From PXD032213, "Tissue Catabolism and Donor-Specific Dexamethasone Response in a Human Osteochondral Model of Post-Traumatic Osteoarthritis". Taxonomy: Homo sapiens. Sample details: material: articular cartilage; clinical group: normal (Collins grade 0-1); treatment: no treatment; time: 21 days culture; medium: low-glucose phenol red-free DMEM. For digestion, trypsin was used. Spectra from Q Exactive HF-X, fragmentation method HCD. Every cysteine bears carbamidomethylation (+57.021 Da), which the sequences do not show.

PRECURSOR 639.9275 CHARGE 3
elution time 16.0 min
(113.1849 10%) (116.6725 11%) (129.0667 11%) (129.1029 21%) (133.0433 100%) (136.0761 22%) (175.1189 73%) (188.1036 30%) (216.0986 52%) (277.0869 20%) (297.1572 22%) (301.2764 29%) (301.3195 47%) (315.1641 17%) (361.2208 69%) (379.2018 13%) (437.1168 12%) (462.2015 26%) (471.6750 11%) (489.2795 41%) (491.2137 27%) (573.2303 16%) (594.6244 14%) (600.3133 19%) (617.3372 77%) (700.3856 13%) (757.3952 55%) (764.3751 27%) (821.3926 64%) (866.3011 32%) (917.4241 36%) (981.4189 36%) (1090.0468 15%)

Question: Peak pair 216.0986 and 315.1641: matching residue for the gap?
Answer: A residue mass of 99.0684, that of valine (V), matches the observed gap of 99.0655.

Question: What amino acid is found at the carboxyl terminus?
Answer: Arginine [R].

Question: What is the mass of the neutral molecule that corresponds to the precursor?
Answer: It comes to 1916.761 Da, via (m/z − 1.00728) × 3.

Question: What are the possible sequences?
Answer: NTVM[Oxidation]ECDACGM[Oxidation]QQSVR, probability 99%

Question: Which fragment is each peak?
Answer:
133.0433  imm C(cam)
617.3372  y5
175.1189  y1
361.2208  y3
821.3926  y7
757.3952  y7-CH4SO
216.0986  b2
489.2795  y4
917.4241  y8-CH4SO
981.4189  y8
866.3011  b7
188.1036  a2
764.3751  y6
491.2137  y8^2
462.2015  b4
297.1572  b3-H2O
277.0869  internal M[Oxidation]E
600.3133  y5-NH3
315.1641  b3
573.2303  b5-H2O
437.1168  internal M[Oxidation]EC

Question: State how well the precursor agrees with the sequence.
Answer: m/z (calc) = 639.9234; error = +6.3 ppm.

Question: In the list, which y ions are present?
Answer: y1, y3, y4, y5, y6, y7 and y8.

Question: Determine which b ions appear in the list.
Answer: b2, b3, b4 and b7.

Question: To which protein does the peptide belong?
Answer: Cartilage oligomeric matrix protein (COMP, P49747), residues 64 to 79.